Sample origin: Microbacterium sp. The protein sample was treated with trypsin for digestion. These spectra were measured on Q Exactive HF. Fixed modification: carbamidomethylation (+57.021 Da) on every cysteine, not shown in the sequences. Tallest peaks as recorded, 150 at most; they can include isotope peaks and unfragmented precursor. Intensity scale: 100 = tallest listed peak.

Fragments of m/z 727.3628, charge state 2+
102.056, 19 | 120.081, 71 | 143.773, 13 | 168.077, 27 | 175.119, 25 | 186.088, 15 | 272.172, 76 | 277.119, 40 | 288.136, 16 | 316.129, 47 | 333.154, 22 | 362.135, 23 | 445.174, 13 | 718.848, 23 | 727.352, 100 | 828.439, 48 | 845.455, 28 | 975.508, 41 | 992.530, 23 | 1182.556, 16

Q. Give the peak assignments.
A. immonium E = 102.056 | immonium F = 120.081 | b2-H2O+ = 168.077 | y1+ = 175.119 | b2+ = 186.088 | y2+ = 272.172 | FE internal = 277.119 | b3-NH3+ = 316.129 | b3+ = 333.154 | b4-NH3+ = 445.174 | prec-NH3++ = 718.848 | y8-NH3+ = 828.439 | y8+ = 845.455 | y9-NH3+ = 975.508 | y9+ = 992.530 | b11+ = 1182.556

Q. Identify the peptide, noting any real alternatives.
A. QGFEFGTTTGRPR [secure, 99%]

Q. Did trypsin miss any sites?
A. There are none.